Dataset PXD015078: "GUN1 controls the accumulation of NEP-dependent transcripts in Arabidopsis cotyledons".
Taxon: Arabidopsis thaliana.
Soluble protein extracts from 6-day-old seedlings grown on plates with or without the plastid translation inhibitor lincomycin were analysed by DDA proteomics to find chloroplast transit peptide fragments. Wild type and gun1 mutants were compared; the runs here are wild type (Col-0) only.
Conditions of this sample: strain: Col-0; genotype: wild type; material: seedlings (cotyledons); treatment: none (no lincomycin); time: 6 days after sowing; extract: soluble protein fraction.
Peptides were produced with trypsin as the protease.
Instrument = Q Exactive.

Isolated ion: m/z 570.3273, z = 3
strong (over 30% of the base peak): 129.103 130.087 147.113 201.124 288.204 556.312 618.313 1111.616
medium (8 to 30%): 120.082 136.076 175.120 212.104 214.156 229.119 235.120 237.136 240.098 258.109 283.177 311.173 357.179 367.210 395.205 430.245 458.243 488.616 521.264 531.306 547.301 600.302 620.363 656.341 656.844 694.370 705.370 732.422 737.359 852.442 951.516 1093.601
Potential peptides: {"VEQLKPGTTGHTLTVK": "90%"}
Mods: none; Chemical formula: C75H129N21O24; Calculated mass: 1707.9519 Da; Matched intensity: 46%; Bond coverage: 5 of 15; Observed mass: 1707.960 Da
Marked peaks: 129.103 -> y1-H2O+, 130.087 -> y1-NH3+, 147.113 -> y1+, 201.124 -> a2+, 229.119 -> b2+, 283.177 -> int. KPG, 357.179 -> b3+, 547.301 -> y11-H2O++, 556.312 -> y11++, 620.363 -> y12++, 732.422 -> y14-NH3++, 1093.601 -> y11-H2O+, 1111.616 -> y11+